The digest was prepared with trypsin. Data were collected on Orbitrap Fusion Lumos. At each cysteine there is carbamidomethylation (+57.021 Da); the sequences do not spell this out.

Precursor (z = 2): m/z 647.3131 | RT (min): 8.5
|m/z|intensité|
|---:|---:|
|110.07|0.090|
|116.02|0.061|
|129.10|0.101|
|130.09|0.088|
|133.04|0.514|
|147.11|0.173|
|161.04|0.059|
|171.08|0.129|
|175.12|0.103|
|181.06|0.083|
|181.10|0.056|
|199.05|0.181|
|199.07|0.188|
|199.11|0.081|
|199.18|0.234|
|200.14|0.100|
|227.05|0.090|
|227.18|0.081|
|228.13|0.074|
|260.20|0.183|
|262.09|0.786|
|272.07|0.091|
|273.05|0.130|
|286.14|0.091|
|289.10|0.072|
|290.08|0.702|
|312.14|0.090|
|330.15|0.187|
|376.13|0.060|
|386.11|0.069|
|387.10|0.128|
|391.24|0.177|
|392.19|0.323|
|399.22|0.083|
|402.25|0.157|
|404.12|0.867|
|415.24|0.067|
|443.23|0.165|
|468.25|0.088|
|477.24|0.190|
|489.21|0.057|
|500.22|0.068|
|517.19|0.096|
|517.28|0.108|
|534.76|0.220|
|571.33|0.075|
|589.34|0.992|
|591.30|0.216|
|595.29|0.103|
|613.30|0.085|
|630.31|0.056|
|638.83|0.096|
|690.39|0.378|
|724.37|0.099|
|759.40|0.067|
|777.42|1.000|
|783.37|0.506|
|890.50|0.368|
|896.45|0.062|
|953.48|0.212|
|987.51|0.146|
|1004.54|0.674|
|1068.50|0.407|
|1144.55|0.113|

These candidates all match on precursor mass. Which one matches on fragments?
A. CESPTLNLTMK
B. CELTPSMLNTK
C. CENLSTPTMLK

Candidate C. Looking at matched b and y ions, we get 3 for A, 3 for B and 10 for C.

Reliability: 0.99
Assigned peaks: y1-H2O at 129.10 | y1-NH3 at 130.09 | a1 at 133.04 | y1 at 147.11 | int TP-H2O at 181.10 | int TP at 199.11 | int NL-CO at 200.14 | int NL at 228.13 | y2 at 260.20 | a2 at 262.09 | b2-H2O at 272.07 | int STP at 286.14 | b2 at 290.08 | int PTM-H2O at 312.14 | int PTM at 330.15 | a3 at 376.13 | b3-H2O at 386.11 | b3-NH3 at 387.10 | y3 at 391.24 | int LSTP at 399.22 | b3 at 404.12 | int PTML at 443.23 | y5-H2O at 571.33 | y5 at 589.34 | y6 at 690.39 | y7-H2O at 759.40 | y7 at 777.42 | y8 at 890.50 | y9-NH3 at 987.51 | y9 at 1004.54